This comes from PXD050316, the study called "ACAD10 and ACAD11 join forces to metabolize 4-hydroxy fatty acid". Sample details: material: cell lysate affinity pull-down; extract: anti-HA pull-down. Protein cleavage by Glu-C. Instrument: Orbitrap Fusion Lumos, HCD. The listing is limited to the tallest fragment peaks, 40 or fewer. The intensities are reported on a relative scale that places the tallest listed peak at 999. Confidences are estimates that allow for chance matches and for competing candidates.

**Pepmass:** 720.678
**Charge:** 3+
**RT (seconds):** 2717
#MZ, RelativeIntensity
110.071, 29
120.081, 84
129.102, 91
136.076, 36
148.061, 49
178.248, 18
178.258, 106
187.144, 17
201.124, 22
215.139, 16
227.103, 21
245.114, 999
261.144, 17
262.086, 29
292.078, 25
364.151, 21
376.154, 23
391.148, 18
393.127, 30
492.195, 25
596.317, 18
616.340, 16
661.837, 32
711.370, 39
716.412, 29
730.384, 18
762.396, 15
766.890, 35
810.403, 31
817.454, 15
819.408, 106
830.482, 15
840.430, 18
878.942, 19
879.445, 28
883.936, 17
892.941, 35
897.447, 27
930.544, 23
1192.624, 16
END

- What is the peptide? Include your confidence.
  MTKKQVTLTC[Carbamidomethyl]MVTDFMPE, 99%

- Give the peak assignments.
  120.081 is F immonium | 148.061 is y1 | 187.144 is internal TL-CO | 201.124 is internal VT | 215.139 is internal TL | 227.103 is y2-H2O | 245.114 is y2 | 262.086 is internal TC[Carbamidomethyl] | 292.078 is internal C[Carbamidomethyl]M | 364.151 is internal TDF | 376.154 is y3 | 391.148 is internal C[Carbamidomethyl]MV | 393.127 is internal TC[Carbamidomethyl]M | 492.195 is internal TC[Carbamidomethyl]MV | 596.317 is b10++ | 661.837 is b11++ | 711.370 is b12++ | 716.412 is b6 | 810.403 is b14-H2O++ | 817.454 is b7 | 819.408 is b14++ | 883.936 is b15-H2O++ | 892.941 is b15++ | 930.544 is b8

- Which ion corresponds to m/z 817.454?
  What appears at m/z 817.454 is b7, namely the first 7 residues (MTKKQVT), charge 1+.

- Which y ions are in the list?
  y1, y2 and y3.

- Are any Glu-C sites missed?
  Zero missed sites.

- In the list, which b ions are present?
  b6, b7, b8, b10, b11, b12, b14 and b15.